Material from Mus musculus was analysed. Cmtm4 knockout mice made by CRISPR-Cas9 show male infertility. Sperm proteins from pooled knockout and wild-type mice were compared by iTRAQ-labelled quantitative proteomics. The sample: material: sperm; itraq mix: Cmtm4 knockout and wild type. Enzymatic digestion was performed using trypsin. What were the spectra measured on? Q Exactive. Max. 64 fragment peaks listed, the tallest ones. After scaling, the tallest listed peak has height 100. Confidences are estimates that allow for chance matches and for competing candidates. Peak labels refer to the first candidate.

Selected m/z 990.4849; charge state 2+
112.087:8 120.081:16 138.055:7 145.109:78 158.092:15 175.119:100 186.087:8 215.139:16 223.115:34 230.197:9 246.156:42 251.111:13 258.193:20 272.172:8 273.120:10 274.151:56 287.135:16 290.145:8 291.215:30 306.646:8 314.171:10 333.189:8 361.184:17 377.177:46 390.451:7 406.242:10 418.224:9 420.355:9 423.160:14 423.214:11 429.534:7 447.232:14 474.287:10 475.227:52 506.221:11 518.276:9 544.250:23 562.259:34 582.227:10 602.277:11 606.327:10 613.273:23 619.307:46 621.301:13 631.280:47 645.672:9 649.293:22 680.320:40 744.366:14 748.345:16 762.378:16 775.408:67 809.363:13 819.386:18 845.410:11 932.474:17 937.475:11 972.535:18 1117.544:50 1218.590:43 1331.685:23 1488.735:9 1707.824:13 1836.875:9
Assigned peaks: y1 at 175.12, y2 at 290.15, y3 at 377.18, y4 at 506.22, y5 at 619.31, y6 at 748.35, y7 at 819.39, y8 at 932.47, y10 at 1117.54, y11 at 1218.59, y12 at 1331.69, b1 at 274.15, b2 at 361.18, b3 at 475.23, b4 at 562.26, b5 at 649.29, b6 at 762.38, y1-17 at 158.09, y2-17 at 273.12, y5-17 at 602.28, y14-17 at 1488.74, b4-18 at 544.25, b5-18 at 631.28, b6-18 at 744.37, b7-18 at 845.41, a1 at 246.16, a2 at 333.19, a3 at 447.23, internal GQ at 186.09, internal LT at 215.14, internal TGQ at 287.14, internal LAE at 314.17, R-17 immonium at 112.09, intact tag at 145.11
Proposed peptide: (itraq4)-ESNSSLTGQLAELESDR
Conf.: 99%
Molecular formula: C77[13C]3H134N23[15N]O34
Precursor error: -0.6 ppm
Share of listed intensity explained: 66%
Bonds covered: 15 of 16
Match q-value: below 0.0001
From protein: Coiled-coil domain-containing protein 136 (Ccdc136, Q3TVA9)
Location: 242-258
Species: Mus musculus
Measured neutral mass: 1978.955 Da